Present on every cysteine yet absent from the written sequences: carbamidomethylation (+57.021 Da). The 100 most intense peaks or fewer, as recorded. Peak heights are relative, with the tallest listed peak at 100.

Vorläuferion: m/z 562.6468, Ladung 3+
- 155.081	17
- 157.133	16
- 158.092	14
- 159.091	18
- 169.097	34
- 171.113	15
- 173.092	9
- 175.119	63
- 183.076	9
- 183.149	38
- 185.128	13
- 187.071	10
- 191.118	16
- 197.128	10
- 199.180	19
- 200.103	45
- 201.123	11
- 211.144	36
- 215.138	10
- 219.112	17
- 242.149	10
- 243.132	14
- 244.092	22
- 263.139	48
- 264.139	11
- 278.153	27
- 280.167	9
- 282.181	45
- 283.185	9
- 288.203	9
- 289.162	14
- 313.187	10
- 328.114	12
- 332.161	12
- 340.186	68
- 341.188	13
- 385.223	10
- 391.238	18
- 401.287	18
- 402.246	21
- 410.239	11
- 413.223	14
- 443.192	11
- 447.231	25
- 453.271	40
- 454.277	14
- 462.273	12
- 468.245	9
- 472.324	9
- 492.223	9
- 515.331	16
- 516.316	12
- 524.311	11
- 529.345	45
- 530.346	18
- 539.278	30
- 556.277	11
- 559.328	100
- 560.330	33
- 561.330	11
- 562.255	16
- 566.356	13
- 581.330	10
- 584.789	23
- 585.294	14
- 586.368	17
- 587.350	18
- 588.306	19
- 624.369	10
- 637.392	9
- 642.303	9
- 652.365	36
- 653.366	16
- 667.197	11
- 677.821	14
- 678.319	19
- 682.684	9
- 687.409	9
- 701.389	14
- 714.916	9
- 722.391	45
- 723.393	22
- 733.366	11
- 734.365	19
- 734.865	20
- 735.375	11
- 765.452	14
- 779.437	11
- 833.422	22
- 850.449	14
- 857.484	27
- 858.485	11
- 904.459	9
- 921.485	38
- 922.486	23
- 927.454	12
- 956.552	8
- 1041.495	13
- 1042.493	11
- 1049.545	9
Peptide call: AGAPLELIAQYPALMK
Probability correct: 99%
Modified residues: none | Precursor error: -2.2 ppm | Explained intensity: 42% | Bond coverage: 12 of 15 | Protein match: ArsC family protein (SPO1276, Q5LTY4) | Taxon: Ruegeria pomeroyi | Precursor neutral mass: 1684.919 Da
Labelled peaks: y2 (278.153), y3 (391.238), y4 (462.273), y5 (559.328), y5++ (280.167), y6 (722.391), y7 (850.449), y8 (921.485), y14++ (779.437), b3 (200.103), b5 (410.239), b6 (539.278), b7 (652.365), b8 (765.452), y7-NH3 (833.422), y8-NH3 (904.459), a7 (624.369), APL internal (282.181), IAQ internal (313.187), YPA internal (332.161), PLE internal (340.186), PALM internal (413.223), PLEL internal (453.271), PLELI internal (566.356), PLELIA internal (637.392), APL internal M+1 (283.185), PLE internal M+1 (341.188), PLEL internal M+1 (454.277), y5 M+1 (560.330), y5 M+2 (561.330), b7 M+1 (653.366), y6 M+1 (723.393), y8 M+1 (922.486)

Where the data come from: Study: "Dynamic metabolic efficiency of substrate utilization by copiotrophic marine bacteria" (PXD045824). Species listed for the study: Alteromonas macleodii and Ruegeria pomeroyi DSS-3. Conditions of this sample: strain: DSS-3; material: cells; medium: glucose + acetate. The proteins had been digested by trypsin. Recorded on Orbitrap Fusion.